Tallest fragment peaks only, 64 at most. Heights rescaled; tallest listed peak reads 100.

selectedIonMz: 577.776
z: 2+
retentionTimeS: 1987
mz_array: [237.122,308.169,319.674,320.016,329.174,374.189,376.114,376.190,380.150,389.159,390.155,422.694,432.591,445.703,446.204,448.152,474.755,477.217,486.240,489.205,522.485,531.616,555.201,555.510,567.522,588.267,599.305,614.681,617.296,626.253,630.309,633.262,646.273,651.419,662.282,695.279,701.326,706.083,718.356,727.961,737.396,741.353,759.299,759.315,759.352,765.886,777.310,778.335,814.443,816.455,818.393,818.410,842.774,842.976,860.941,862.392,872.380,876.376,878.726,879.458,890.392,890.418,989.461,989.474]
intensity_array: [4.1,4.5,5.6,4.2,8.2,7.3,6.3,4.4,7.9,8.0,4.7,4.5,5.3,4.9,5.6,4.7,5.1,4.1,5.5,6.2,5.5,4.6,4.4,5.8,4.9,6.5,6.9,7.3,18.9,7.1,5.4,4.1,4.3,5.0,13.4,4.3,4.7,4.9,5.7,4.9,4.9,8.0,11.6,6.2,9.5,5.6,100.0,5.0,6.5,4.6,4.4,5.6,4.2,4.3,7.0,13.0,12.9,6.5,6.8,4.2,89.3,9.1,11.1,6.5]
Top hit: DGTKEMDIVF - highly likely
Formula: C50H79N11O18S
Calculated mass: 1153.5325 Da
Matched intensity: 45%
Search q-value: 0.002
Source protein: Serine protease inhibitor A3K (Serpina3k, P07759)
Location: 24-33
Taxon: Mus musculus
Explained peaks: 662.282 b6, 777.310 b7, 389.159 b7(2+), 890.392 b8, 445.703 b8(2+), 989.461 b9, 759.299 b7-H2O, 380.150 b7-H2O(2+), 872.380 b8-H2O, 489.205 int(EMDI)

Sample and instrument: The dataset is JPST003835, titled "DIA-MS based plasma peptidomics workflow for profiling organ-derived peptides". The sample was prepared from Mus musculus. Recorded for this sample: material: plasma; extract: endogenous peptide extract. Note that the peptides were measured with no protease digestion. Acquisition was done on timsTOF HT.